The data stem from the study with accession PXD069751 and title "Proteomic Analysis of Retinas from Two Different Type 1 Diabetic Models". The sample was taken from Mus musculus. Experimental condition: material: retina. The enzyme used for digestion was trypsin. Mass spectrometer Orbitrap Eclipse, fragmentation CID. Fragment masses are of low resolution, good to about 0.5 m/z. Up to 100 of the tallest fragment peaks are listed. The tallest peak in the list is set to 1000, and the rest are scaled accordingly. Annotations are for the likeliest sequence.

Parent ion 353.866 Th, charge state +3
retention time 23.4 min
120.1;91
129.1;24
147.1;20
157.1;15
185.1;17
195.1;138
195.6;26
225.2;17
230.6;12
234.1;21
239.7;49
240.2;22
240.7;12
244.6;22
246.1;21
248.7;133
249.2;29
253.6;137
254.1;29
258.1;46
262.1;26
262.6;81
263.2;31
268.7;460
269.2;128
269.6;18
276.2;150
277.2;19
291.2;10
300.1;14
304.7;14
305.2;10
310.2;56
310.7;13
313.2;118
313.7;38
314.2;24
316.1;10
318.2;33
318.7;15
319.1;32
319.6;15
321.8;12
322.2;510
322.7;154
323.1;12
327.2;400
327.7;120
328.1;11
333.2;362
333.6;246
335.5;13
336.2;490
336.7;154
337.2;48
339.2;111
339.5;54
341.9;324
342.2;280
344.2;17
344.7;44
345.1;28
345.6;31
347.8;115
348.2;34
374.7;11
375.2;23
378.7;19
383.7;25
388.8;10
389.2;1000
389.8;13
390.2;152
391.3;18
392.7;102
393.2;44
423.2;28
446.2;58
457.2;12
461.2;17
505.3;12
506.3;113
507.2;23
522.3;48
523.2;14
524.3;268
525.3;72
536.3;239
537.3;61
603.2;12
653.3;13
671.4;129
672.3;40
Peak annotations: 147.1 y1; 276.2 y2; 389.2 y3; 195.1 y3++; 536.3 y4; 268.7 y4++; 322.2 b3; 423.2 b4; 524.3 b5; 262.6 b5++; 671.4 b6; 336.2 b6++; 392.7 b7++; 129.1 y1-H2O; 258.1 y2-H2O; 506.3 b5-H2O; 253.6 b5-H2O++; 327.2 b6-H2O++; 347.8 prec-H2O+++; 120.1 immonium F; 507.2 b5-H2O isotope; 525.3 b5 isotope; 537.3 y4 isotope; 672.3 b6 isotope
Ranking:
1. IHATTFIEK | very high
Calculated mass: 1058.5760 Da | Cleavages seen: 6 of 8 | Neutral mass: 1058.576 Da